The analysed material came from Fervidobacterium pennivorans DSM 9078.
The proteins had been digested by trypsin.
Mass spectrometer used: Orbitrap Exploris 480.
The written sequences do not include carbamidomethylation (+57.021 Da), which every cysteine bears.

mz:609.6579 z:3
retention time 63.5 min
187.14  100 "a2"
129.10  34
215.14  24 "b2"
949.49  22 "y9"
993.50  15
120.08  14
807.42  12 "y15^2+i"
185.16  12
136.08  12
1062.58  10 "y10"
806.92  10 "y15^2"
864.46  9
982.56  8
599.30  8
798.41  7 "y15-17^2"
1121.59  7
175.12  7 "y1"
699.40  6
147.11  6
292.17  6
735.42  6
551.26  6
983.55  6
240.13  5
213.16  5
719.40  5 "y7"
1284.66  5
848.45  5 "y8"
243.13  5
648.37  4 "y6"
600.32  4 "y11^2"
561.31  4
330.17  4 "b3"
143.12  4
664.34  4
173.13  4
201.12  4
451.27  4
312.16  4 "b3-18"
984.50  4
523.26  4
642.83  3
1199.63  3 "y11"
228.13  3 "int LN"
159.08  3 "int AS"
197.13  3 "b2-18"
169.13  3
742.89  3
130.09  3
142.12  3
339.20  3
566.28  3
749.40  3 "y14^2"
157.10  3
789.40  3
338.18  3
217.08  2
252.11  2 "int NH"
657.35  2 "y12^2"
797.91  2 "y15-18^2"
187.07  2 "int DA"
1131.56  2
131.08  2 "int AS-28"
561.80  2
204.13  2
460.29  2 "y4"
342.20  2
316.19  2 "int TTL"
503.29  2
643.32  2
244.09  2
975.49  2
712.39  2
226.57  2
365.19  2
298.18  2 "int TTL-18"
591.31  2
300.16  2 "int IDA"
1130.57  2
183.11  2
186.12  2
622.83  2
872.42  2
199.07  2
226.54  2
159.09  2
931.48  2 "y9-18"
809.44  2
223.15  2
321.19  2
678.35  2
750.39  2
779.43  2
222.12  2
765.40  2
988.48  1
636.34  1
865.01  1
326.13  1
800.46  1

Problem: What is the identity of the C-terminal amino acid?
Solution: That is arginine (R).

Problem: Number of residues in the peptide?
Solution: 17 residues in total.

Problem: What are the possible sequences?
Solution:
- TIDALNHITEASTTLAR (0.99)

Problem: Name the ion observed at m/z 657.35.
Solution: m/z 657.35 is labelled y12^2, which refers to the last 12 residues (NHITEASTTLAR), charge 2+.

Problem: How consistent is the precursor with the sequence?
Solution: theoretical_mz=609.6584; error=-0.8 ppm.